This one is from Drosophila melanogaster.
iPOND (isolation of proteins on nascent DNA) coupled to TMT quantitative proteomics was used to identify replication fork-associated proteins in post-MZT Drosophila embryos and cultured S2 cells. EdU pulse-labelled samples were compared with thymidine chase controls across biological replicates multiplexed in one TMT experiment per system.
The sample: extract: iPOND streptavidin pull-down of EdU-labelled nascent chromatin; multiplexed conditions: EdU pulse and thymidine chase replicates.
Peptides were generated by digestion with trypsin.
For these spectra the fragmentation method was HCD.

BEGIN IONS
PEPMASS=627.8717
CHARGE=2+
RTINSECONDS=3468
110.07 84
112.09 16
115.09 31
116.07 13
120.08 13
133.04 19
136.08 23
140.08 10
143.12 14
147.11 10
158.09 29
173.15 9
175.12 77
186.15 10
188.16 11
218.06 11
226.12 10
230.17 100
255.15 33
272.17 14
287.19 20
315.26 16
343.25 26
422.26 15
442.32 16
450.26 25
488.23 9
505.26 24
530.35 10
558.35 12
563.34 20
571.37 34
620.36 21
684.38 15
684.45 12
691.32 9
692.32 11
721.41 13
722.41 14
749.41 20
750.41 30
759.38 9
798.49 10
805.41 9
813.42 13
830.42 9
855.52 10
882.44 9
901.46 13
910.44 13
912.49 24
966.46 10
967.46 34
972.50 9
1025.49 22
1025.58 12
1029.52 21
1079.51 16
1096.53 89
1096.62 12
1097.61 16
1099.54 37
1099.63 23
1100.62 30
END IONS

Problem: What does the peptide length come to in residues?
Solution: It has 9 residues.

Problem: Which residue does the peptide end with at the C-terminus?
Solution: Arginine, R.

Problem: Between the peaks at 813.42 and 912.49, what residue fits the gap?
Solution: The step is 99.07; valine (V) has residue mass 99.07 and matches it.

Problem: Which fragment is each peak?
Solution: 230.17: intact tag; 175.12: y1; 571.37: b3; 255.15: y2-NH3; 158.09: y1-NH3; 343.25: b1; 912.49: y8; 112.09: imm(R-NH3); 315.26: a1; 442.32: b2; 684.38: y6; 272.17: y2; 813.42: y7; 684.45: b4; 855.52: b6; 798.49: b5

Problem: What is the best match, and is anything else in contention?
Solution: [+229.1629]-LVEINGQPR
Posterior probability: 99%

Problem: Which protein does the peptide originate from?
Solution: Nicotinate phosphoribosyltransferase (Naprt, Q9VQX4), residues 408 to 416.

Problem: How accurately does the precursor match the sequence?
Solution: The m/z calculates to 627.8720, so the error is -0.5 ppm.

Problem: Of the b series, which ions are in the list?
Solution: b1, b2, b3, b4, b5 and b6.

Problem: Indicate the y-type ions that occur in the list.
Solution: y1, y2, y6, y7 and y8.